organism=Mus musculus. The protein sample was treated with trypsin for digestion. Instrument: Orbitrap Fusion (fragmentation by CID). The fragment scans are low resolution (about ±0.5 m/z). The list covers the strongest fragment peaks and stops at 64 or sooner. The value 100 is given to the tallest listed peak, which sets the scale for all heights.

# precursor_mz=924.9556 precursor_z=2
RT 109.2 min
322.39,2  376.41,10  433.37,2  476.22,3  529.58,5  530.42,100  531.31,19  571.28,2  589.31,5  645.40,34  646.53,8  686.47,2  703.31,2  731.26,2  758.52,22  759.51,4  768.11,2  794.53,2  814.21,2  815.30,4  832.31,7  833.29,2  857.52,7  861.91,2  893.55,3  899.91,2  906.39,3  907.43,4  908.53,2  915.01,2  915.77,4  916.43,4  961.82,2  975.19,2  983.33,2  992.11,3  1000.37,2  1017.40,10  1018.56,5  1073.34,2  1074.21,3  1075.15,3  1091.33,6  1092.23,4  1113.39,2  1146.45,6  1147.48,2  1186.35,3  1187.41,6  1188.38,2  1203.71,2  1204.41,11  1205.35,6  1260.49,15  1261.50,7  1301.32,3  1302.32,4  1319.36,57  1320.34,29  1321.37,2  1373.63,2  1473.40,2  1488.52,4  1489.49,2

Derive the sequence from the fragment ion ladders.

Precursor m/z = 924.9556, charge = 2+, neutral mass = 1847.897 Da.

The y ladder begins at 19.018 (water plus a proton) and is read from the C-terminus:
y1 376.41: +357.39 = K(+229.16)
y2 433.37: +56.96 = G
y3 530.42: +97.05 = P
y4 645.40: +114.98 = D
y5 758.52: +113.12 = L/I
y6 857.52: +99.00 = V
y7 1017.40: +159.88 = C(+57.02)
y8 1146.45: +129.05 = E
y9 1260.49: +114.04 = N
y10 1373.63: +113.14 = L/I
Mass difference, last y ion to MH+: 475.27 = an unread stretch

b series (read from the N-terminus; start 1.007, a proton):
b ion 476.22: +475.21 = an unread stretch
b ion 589.31: +113.09 = L/I
b ion 703.31: +114.00 = N
b ion 832.31: +129.00 = E
b ion 992.11: +159.80 = C(+57.02)
b ion 1091.33: +99.22 = V
b ion 1204.41: +113.08 = L/I
b ion 1319.36: +114.95 = D
b ion 1473.40: +154.04 = tentatively G + P, order unknown
What remains between the final b ion and the whole peptide (MH+, less water)? 357.49 = K(+229.16)

Partial sequence: <gap 475.21>LNEC[Carbamidomethyl]VLDPGK[TMT6plex]. Read L as L or I.

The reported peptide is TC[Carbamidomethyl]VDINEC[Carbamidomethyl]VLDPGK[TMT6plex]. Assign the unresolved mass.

- TC[Carbamidomethyl]VD: calculated 475.174, observed 475.21
Whole peptide: calculated 1847.896 Da, measured 1847.897.

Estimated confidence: 99%
Peak annotations: y1+ at 376.41, y2+ at 433.37, b4+ at 476.22, y3+ at 530.42, y3+ isotope at 531.31, b5-H2O+ at 571.28, b5+ at 589.31, y4+ at 645.40, y4+ isotope at 646.53, b6+ at 703.31, y5+ at 758.52, y5+ isotope at 759.51, y12++ at 794.53, b7-H2O+ at 814.21, b7-NH3+ at 815.30, b7+ at 832.31, b7+ isotope at 833.29, y6+ at 857.52, b8-NH3+ at 975.19, b8+ at 992.11, y7-NH3+ at 1000.37, y7+ at 1017.40, y7+ isotope at 1018.56, b9-H2O+ at 1073.34, b9-NH3+ at 1074.21, b9+ at 1091.33, b9+ isotope at 1092.23, y8+ at 1146.45, y8+ isotope at 1147.48, b10-H2O+ at 1186.35, b10-NH3+ at 1187.41, b10-NH3+ isotope at 1188.38, b10+ at 1204.41, b10+ isotope at 1205.35, y9+ at 1260.49, y9+ isotope at 1261.50, b11-NH3+ at 1302.32, b11+ at 1319.36, b11+ isotope at 1320.34, y10+ at 1373.63, b13+ at 1473.40